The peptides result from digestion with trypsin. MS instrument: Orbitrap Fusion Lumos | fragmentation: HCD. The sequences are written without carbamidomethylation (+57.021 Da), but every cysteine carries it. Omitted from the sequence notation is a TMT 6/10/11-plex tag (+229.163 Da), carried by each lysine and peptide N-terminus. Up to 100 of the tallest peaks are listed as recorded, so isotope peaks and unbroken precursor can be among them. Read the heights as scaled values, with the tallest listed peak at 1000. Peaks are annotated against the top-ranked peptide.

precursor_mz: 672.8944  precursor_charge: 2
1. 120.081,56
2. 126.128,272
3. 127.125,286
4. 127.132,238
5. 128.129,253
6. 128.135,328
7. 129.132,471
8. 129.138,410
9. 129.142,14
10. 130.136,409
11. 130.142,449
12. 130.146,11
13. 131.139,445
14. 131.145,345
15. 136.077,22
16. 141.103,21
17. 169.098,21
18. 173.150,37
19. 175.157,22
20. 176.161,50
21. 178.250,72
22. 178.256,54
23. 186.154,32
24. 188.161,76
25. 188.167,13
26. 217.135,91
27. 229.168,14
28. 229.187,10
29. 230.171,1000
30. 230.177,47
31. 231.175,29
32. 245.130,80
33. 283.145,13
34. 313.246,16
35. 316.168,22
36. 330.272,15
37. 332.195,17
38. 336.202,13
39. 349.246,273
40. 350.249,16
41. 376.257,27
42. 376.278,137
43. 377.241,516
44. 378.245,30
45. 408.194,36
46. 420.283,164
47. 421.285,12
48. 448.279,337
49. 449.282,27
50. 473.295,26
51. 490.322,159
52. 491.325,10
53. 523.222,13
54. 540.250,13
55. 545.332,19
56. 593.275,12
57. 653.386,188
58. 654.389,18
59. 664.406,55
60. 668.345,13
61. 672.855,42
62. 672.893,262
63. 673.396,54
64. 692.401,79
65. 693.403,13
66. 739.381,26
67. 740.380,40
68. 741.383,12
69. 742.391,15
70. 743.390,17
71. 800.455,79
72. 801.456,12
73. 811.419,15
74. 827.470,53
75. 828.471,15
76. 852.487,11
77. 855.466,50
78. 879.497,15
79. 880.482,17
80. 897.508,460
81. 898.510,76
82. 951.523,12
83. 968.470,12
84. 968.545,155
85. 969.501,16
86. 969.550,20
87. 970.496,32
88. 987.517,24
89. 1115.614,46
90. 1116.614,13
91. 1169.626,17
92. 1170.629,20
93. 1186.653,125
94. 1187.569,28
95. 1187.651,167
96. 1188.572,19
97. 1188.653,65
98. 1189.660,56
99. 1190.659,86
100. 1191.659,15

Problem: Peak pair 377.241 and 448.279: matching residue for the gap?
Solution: The distance between the peaks is 71.038, which fits the residue mass of alanine (A), 71.037.

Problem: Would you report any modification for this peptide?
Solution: No modification to report.

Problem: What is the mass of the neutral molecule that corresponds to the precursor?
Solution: 1343.774 Da, i.e. (m/z − 1.00728) × 2.

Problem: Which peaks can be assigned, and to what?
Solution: [(230.171, "whole tag"), (377.241, "b1"), (129.132, "reporter ion"), (897.508, "y5"), (130.142, "reporter ion"), (131.139, "reporter ion"), (129.138, "reporter ion"), (130.136, "reporter ion"), (131.145, "reporter ion"), (448.279, "b2"), (128.135, "reporter ion"), (127.125, "reporter ion"), (349.246, "a1"), (126.128, "reporter ion"), (672.893, "parent(2+)"), (128.129, "reporter ion"), (127.132, "reporter ion"), (653.386, "y3"), (420.283, "a2"), (490.322, "y2"), (968.545, "y6"), (376.278, "y1"), (217.135, "PF-CO internal"), (245.130, "PF internal"), (800.455, "y4"), (692.401, "b4"), (898.510, "y5 M+1"), (120.081, "imm(F)"), (664.406, "a4"), (673.396, "parent(2+) M+1"), (827.470, "a5"), (855.466, "b5"), (408.194, "PFY internal"), (378.245, "b1 M+1"), (231.175, "whole tag M+1"), (449.282, "b2 M+1"), (473.295, "y2-NH3"), (136.077, "imm(Y)"), (316.168, "APF internal"), (169.098, "AP internal"), (141.103, "AP-CO internal"), (969.550, "y6 M+1"), (545.332, "b3"), (654.389, "y3 M+1"), (880.482, "y5-NH3"), (969.501, "b6"), (350.249, "a1 M+1"), (828.471, "a5 M+1"), (129.142, "reporter ion"), (693.403, "b4 M+1"), (421.285, "a2 M+1"), (951.523, "y6-NH3"), (801.456, "y4 M+1"), (130.146, "reporter ion"), (491.325, "y2 M+1")]

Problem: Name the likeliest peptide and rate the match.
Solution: {"FAPFYNK": 0.99}

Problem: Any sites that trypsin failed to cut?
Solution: Zero.

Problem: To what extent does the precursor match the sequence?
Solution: The theoretical m/z is 672.8895, which gives an error of +7.4 ppm.

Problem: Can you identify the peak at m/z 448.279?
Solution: The ion observed at m/z 448.279 is b2. It represents the first 2 residues (FA), charge 1+.

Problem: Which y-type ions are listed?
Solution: y1, y2, y3, y4, y5 and y6.